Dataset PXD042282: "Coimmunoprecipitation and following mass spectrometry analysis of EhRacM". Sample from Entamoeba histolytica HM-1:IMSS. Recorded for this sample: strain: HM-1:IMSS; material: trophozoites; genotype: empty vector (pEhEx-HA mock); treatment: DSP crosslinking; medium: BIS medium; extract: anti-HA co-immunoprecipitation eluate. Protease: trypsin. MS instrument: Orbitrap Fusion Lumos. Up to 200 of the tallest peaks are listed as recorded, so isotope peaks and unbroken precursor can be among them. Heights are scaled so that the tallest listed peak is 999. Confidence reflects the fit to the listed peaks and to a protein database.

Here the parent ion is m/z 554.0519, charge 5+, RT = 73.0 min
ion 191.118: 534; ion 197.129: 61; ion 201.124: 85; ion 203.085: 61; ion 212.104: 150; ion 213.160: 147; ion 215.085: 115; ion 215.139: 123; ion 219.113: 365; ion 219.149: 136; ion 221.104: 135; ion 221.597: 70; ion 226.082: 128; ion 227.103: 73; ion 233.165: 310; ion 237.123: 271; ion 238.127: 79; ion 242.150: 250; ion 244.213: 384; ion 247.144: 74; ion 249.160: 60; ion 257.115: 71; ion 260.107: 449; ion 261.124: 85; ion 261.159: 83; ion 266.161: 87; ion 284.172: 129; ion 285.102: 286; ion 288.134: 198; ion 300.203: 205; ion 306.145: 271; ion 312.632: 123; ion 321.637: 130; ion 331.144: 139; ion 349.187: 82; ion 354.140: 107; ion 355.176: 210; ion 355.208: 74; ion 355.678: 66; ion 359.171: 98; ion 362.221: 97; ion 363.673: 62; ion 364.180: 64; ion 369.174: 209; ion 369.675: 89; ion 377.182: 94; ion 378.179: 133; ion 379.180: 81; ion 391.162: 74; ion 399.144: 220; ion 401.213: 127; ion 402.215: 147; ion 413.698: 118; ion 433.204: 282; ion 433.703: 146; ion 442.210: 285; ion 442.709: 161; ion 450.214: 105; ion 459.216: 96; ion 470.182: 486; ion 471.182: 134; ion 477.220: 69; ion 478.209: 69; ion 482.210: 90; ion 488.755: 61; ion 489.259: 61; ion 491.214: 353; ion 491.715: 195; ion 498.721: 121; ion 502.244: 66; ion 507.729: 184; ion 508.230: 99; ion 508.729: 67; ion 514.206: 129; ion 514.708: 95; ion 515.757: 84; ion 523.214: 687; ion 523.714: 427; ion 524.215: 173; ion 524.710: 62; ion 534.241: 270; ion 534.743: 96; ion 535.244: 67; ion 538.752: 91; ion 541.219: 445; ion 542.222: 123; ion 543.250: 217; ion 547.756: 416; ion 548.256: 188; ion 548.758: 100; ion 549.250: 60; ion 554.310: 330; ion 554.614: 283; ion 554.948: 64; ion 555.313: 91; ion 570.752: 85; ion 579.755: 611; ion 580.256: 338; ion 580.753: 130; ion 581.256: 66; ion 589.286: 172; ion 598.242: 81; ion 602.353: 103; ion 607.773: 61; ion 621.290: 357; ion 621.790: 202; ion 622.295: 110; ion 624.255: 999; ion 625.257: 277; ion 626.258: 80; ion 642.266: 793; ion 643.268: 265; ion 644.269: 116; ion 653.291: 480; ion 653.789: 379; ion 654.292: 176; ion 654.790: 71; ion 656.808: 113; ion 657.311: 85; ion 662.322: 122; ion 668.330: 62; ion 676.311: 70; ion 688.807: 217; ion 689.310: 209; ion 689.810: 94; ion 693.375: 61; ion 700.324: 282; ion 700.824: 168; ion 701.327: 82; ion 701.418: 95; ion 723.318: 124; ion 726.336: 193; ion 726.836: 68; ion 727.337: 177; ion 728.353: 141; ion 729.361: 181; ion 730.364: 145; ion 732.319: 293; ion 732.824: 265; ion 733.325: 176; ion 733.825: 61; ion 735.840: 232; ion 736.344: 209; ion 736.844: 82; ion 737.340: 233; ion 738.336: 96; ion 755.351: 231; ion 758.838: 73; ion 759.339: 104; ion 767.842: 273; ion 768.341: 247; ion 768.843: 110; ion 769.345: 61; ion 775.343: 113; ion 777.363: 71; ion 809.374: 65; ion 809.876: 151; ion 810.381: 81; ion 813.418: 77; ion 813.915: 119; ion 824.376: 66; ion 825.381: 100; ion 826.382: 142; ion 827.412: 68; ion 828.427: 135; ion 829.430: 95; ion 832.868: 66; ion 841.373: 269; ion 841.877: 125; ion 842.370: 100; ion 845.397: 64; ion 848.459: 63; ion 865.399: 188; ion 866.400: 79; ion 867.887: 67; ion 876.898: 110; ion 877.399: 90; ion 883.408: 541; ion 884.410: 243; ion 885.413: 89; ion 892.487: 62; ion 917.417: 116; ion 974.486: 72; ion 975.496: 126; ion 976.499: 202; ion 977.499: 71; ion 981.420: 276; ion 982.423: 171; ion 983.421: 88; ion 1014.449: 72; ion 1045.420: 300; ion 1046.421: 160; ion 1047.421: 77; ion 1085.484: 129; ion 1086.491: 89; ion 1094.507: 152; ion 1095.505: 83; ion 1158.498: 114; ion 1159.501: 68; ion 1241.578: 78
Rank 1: M[Oxidation]HNAATIAGMAFASAFLGM[Dioxidation]DHSMAHK (75%) / M[Oxidation]HNAATIAGMAFASAFLGMDHSM[Dioxidation]AHK (10%)
The doubt is over which residue is modified.
Observed mass: 2765.223 Da
Peak annotations under the best match:
  284.172 y2 +HK
  355.208 y3 +A
  1045.420 y9
  523.214 y9^2+
  1158.498 y10 +L
  579.755 y10^2+
  653.291 y11^2+ +F
  688.807 y12^2+ +A
  732.319 y13^2+ +S
  767.842 y14^2+ +A
  841.373 y15^2+ +F
  876.898 y16^2+ +A
  1241.578 y24^2+
  285.102 b2 +M[Oxidation]H
  399.144 b3 +N
  470.182 b4 +A
  541.219 b5 +A
  642.266 b6 +T
  321.637 b6^2+
  755.351 b7 +I
  378.179 b7^2+
  826.382 b8 +A
  413.698 b8^2+
  883.408 b9 +G
  442.210 b9^2+
  1014.449 b10 +M
  507.729 b10^2+
  1085.484 b11 +A
  543.250 b11^2+
  266.161 y2-H2O
  514.206 y9-H2O^2+
  570.752 y10-H2O^2+
  723.318 y13-H2O^2+
  758.838 y14-H2O^2+
  832.868 y15-NH3^2+
  867.887 y16-H2O^2+
  221.104 b2-CH4SO
  477.220 b5-CH4SO
  624.255 b6-H2O
  312.632 b6-H2O^2+
  737.340 b7-H2O
  369.174 b7-H2O^2+
  865.399 b9-H2O
  433.204 b9-H2O^2+
  498.721 b10-H2O^2+
  534.241 b11-H2O^2+
  607.773 b12-H2O^2+
  191.118 int. AF-CO
  197.129 int. TI-H2O
  203.085 int. MA
  215.139 int. TI
  219.113 int. AF
  233.165 int. FL-CO
  242.150 int. IAG
  260.107 int. AGM
  261.159 int. FL
  288.134 int. FAS-H2O
  306.145 int. FAS
  331.144 int. AGMA
  377.182 int. AFAS
  369.675 b7-H2O^2+ 13C
  433.703 b9-H2O^2+ 13C
  442.709 b9^2+ 13C
  471.182 b4 13C
  508.230 b10^2+ 13C
  508.729 b10^2+ 13C2
  514.708 y9-H2O^2+ 13C
  523.714 y9^2+ 13C
  524.215 y9^2+ 13C2
  534.743 b11-H2O^2+ 13C
  535.244 b11-H2O^2+ 13C2
  542.222 b5 13C
  580.256 y10^2+ 13C
  580.753 y10^2+ 13C2
  581.256 y10^2+ 13C3
  625.257 b6-H2O 13C
  626.258 b6-H2O 13C2
  643.268 b6 13C
  644.269 b6 13C2
  653.789 y11^2+ 13C
  654.292 y11^2+ 13C2
  654.790 y11^2+ 13C3
  689.310 y12^2+ 13C
  689.810 y12^2+ 13C2
  732.824 y13^2+ 13C
  733.325 y13^2+ 13C2
  733.825 y13^2+ 13C3
  759.339 y14-H2O^2+ 13C
  768.341 y14^2+ 13C
  768.843 y14^2+ 13C2
  769.345 y14^2+ 13C3
  841.877 y15^2+ 13C
  866.400 b9-H2O 13C
  877.399 y16^2+ 13C
  884.410 b9 13C
  885.413 b9 13C2
  1046.421 y9 13C
  1047.421 y9 13C2
  1086.491 b11 13C
  1159.501 y10 13C